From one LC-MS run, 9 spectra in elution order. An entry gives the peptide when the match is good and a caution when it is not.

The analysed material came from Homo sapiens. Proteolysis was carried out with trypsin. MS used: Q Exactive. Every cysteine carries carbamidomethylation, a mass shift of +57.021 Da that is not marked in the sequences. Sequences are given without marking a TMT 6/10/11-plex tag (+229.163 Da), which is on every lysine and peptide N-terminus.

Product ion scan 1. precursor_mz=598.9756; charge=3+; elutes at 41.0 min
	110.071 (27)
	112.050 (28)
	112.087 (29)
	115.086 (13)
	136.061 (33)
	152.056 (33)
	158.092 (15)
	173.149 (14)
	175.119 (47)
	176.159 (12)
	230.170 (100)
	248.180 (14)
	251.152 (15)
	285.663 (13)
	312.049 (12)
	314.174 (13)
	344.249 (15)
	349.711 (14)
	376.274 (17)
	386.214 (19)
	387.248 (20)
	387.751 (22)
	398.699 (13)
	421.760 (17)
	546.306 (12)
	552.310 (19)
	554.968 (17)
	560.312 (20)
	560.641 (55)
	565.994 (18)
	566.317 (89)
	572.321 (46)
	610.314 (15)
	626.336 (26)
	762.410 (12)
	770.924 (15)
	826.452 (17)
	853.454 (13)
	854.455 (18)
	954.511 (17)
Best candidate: RDS(ph)GVGASLTRPNR (high)
Mods: phosphorylation on S3
Formula: C67[13C]4H125N25[15N]O26P
Backbone bonds with an ion: 3 of 13
Source protein: StAR-related lipid transfer protein 13 (STARD13, Q9Y3M8)
Position in protein: 570-583
What each peak is: 175.119 y1 | 386.214 y3 | 251.152 b2++ | 158.092 y1-NH3 | 626.336 y5-NH3 | 826.452 y7-NH3 | 954.511 y9-NH3 | 285.663 b3-H3PO4++ | 314.174 b4-H3PO4++ | 854.455 b7-H3PO4 | 566.317 prec-H3PO4+++ | 112.087 Imm-R-NH3 | 230.170 tag ion

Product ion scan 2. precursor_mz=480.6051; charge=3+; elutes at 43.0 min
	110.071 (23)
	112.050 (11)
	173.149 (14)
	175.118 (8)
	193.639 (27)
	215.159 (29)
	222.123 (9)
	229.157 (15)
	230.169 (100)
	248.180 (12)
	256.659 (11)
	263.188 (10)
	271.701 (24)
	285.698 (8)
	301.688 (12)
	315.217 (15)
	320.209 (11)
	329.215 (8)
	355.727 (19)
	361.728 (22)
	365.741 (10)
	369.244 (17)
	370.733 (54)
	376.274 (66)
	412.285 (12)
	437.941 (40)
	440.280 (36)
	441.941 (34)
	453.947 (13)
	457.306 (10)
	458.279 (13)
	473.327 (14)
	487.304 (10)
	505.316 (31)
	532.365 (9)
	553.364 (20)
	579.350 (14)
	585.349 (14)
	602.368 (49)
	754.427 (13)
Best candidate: RAIST(ph)PEK (moderate) or RAIS(ph)TPEK (very low)
Positional isomers that this scan does not fully resolve.
Source protein: Condensin-2 complex subunit D3 (NCAPD3, P42695)
Position in protein: 1411-1418
What each peak is, assuming the first: 376.274 y1 | 505.316 y2 | 602.368 y3 | 301.688 y3++ | 193.639 b1++ | 457.306 b2 | 229.157 b2++ | 285.698 b3++ | 329.215 b4++ | 487.304 y2-H2O | 440.280 b2-NH3 | 553.364 b3-NH3 | 320.209 b4-H2O++ | 370.733 b5-H3PO4++ | 230.169 tag ion

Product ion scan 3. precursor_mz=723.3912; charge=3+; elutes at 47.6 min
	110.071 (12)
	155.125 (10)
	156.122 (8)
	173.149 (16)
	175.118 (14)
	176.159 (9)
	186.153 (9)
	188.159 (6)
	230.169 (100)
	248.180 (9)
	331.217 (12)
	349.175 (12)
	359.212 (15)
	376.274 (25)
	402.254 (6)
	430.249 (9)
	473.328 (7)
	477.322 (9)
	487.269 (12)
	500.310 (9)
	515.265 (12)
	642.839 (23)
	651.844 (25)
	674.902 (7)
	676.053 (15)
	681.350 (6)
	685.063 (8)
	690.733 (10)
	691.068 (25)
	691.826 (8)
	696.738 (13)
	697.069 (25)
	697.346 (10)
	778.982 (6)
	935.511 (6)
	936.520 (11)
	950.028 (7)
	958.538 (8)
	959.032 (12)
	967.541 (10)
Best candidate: EAGHGTT(ph)KEEITK (low) or EAGHGT(ph)TKEEITK (low)
Positional isomers that this scan does not fully resolve.
Source protein: Plasma membrane calcium-transporting ATPase 4 (ATP2B4, P23634)
Position in protein: 1059-1071
What each peak is, assuming the first: 376.274 y1 | 477.322 y2 | 359.212 b1 | 430.249 b2 | 487.269 b3 | 681.350 b5 | 331.217 a1 | 402.254 a2 | 690.733 prec-H3PO4+++ | 697.346 internal GTT(ph)K | 110.071 Imm-H | 230.169 tag ion | 691.068 prec-H3PO4+++ 13C

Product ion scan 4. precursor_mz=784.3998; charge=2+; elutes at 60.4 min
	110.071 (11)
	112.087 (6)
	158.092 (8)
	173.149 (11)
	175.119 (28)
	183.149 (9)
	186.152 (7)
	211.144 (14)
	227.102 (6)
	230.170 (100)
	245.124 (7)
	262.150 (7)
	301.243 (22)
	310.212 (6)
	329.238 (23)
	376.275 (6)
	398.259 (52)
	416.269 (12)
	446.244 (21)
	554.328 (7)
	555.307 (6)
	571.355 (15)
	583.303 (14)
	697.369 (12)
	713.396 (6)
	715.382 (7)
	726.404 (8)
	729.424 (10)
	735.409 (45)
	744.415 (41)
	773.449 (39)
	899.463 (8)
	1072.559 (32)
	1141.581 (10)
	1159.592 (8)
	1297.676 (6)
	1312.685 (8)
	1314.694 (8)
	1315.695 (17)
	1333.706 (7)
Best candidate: VS(ph)PSDTTPLVSR (high)
Mods: phosphorylation on S2
Formula: C61[13C]4H112N16[15N]O25P
Backbone bonds with an ion: 6 of 11
Source protein: Chromodomain-helicase-DNA-binding protein 8 (CHD8, Q9HCK8)
Position in protein: 2045-2056
What each peak is: 175.119 y1 | 262.150 y2 | 571.355 y5 | 773.449 y7 | 1072.559 y10 | 329.238 b1 | 158.092 y1-NH3 | 245.124 y2-NH3 | 554.328 y5-NH3 | 1141.581 y11-H3PO4 | 398.259 b2-H3PO4 | 697.369 b5-H3PO4 | 899.463 b7-H3PO4 | 301.243 a1 | 735.409 prec-H3PO4++ | 183.149 internal PL-CO | 211.144 internal PL | 310.212 internal PLV | 112.087 Imm-R-NH3 | 230.170 tag ion

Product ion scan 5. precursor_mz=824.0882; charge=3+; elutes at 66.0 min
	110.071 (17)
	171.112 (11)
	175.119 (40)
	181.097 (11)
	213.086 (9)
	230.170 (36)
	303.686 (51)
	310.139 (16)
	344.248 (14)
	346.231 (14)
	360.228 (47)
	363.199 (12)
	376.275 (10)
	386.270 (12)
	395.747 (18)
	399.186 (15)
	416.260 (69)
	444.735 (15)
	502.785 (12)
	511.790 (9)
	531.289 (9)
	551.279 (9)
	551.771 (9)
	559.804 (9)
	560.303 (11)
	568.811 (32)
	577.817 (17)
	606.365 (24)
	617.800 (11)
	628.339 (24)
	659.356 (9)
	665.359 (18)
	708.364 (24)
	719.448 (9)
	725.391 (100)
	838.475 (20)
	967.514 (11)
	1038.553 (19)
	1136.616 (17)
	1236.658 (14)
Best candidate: RHT(ph)LAMTNPTAEIPPDLQR (very high)
Mods: phosphorylation on T3
Formula: C100[13C]4H174N30[15N]O34PS
Backbone bonds with an ion: 11 of 18
Source protein: Isoform 4 of Serine/threonine-protein kinase SIK3 (SIK3, Q9Y2K2-8)
Position in protein: 563-581
What each peak is: 175.119 y1 | 416.260 y3 | 531.289 y4 | 628.339 y5 | 725.391 y6 | 363.199 y6++ | 838.475 y7 | 967.514 y8 | 1038.553 y9 | 1236.658 y11 | 386.270 b1 | 444.735 b5++ | 617.800 b8++ | 708.364 y6-NH3 | 606.365 b3-H3PO4 | 303.686 b3-H3PO4++ | 719.448 b4-H3PO4 | 360.228 b4-H3PO4++ | 395.747 b5-H3PO4++ | 511.790 b7-H3PO4++ | 551.771 b7-H2O++ | 1136.616 b8-H3PO4 | 568.811 b8-H3PO4++ | 213.086 internal PD | 310.139 internal PPD | 399.186 internal PTAE | 551.279 internal PPDLQ | 110.071 Imm-H | 230.170 tag ion

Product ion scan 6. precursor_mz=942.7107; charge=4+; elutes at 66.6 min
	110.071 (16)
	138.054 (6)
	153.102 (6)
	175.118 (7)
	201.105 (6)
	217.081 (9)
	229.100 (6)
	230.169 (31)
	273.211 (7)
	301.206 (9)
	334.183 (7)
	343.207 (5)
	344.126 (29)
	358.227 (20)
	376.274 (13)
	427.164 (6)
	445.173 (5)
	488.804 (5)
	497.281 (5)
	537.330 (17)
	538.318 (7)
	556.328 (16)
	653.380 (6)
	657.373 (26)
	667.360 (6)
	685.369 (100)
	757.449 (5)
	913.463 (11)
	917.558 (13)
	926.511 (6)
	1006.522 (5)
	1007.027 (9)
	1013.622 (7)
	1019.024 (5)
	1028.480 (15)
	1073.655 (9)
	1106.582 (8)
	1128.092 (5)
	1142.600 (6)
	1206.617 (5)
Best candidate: AGPTEPMDTSEATVCHSDLERT(ph)PPLLPGRPAR (low) or AGPTEPMDTS(ph)EATVCHSDLERTPPLLPGRPAR (very low) or AGPTEPMDTSEATVCHS(ph)DLERTPPLLPGRPAR (very low) or AGPTEPMDT(ph)SEATVCHSDLERTPPLLPGRPAR (very low)
Positional isomers that this scan does not fully resolve.
What each peak is, assuming the first: 175.118 y1 | 343.207 y3 | 653.380 y6 | 488.804 y9++ | 1073.655 y10 | 537.330 y10++ | 301.206 b1 | 358.227 b2 | 556.328 b4 | 685.369 b5 | 913.463 b7 | 1028.480 b8 | 538.318 b4-H2O | 667.360 b5-H2O | 273.211 a1 | 657.373 a5 | 201.105 internal PM-CO | 217.081 internal DT | 229.100 internal PM | 344.126 internal PMD | 445.173 internal PMDT | 110.071 Imm-H | 230.169 tag ion

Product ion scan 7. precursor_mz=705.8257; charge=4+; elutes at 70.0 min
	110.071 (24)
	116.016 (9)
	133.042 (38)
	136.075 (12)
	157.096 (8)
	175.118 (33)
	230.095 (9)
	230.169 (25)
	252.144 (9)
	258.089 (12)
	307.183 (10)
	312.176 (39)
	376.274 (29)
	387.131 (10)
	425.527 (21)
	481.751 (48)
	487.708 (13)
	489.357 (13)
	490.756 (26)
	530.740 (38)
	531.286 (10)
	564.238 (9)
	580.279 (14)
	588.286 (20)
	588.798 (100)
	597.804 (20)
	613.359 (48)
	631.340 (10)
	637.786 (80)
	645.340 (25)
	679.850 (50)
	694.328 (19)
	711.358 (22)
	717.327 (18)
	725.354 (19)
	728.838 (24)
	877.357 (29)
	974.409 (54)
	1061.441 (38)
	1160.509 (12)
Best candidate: RSAS(ph)PHDVDLCLVSPCEFEHR (moderate) or RS(ph)ASPHDVDLCLVSPCEFEHR (very low)
Positional isomers that this scan does not fully resolve.
Source protein: Microtubule-associated protein 1S (MAP1S, Q66K74)
Position in protein: 728-748
What each peak is, assuming the first: 175.118 y1 | 312.176 y2 | 588.286 y4 | 717.327 y5 | 877.357 y6 | 974.409 y7 | 487.708 y7++ | 1061.441 y8 | 1160.509 y9 | 530.740 b7++ | 637.786 b9++ | 425.527 b9+++ | 694.328 b10++ | 613.359 b4-H3PO4 | 307.183 b4-H3PO4++ | 481.751 b7-H3PO4++ | 531.286 b8-H3PO4++ | 588.798 b9-H3PO4++ | 645.340 b10-H3PO4++ | 725.354 b11-H3PO4++ | 230.095 internal PC-CO | 258.089 internal PC | 387.131 internal PCE | 564.238 internal PHDVD | 110.071 Imm-H | 133.042 Imm-C(cam) | 230.169 tag ion

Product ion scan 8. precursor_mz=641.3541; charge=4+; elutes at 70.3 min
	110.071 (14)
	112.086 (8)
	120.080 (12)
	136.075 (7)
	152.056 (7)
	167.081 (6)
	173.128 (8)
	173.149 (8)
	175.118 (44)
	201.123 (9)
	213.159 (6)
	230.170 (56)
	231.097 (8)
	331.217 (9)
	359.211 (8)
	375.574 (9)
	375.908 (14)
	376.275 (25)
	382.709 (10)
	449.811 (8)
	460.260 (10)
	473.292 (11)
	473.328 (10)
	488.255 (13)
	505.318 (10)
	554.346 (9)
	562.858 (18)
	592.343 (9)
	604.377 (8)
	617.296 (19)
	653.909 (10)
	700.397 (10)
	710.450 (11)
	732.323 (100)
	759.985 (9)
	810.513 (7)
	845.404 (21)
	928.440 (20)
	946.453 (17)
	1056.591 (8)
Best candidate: EEEDITVLVT(ph)PEKPLRR (very high)
Mods: phosphorylation on T10
Formula: C104[13C]8H191N26[15N]2O37P
Backbone bonds with an ion: 10 of 16
Source protein: Proline/serine-rich coiled-coil protein 1 (PSRC1, Q6PGN9)
Position in protein: 28-44
What each peak is: 175.118 y1 | 331.217 y2 | 449.811 y5++ | 562.858 y7++ | 375.574 y7+++ | 359.211 b1 | 488.255 b2 | 617.296 b3 | 732.323 b4 | 845.404 b5 | 946.453 b6 | 554.346 y7-NH3++ | 604.377 y8-H3PO4++ | 653.909 y9-H3PO4++ | 710.450 y10-H3PO4++ | 759.985 y11-H3PO4++ | 810.513 y12-H3PO4++ | 928.440 b6-H2O | 460.260 a2 | 173.128 internal TV-CO | 201.123 internal TV | 213.159 internal VL | 112.086 Imm-R-NH3 | 230.170 tag ion

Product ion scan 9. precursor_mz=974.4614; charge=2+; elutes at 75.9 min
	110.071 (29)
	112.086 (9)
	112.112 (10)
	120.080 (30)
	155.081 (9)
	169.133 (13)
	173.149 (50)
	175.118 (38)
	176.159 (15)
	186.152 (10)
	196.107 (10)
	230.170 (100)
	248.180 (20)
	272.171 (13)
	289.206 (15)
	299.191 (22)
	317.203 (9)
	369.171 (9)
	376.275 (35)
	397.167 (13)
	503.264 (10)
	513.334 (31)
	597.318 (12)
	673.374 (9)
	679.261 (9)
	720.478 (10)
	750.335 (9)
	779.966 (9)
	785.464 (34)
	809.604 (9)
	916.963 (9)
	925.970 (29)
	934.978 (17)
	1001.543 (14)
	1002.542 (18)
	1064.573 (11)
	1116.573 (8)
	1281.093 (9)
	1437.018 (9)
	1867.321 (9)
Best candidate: S(ph)PNSHDSEPWTLLR (moderate) or SPNS(ph)HDSEPWTLLR (very low)
Positional isomers that this scan does not fully resolve.
Source protein: Calmodulin-regulated spectrin-associated protein 1 (CAMSAP1, Q5T5Y3)
Position in protein: 722-735
What each peak is, assuming the first: 175.118 y1 | 785.464 y6 | 1001.543 y8 | 1116.573 y9 | 397.167 b1 | 597.318 b4-H3PO4 | 369.171 a1 | 110.071 Imm-H | 112.086 Imm-R-NH3 | 230.170 tag ion | 1002.542 y8 13C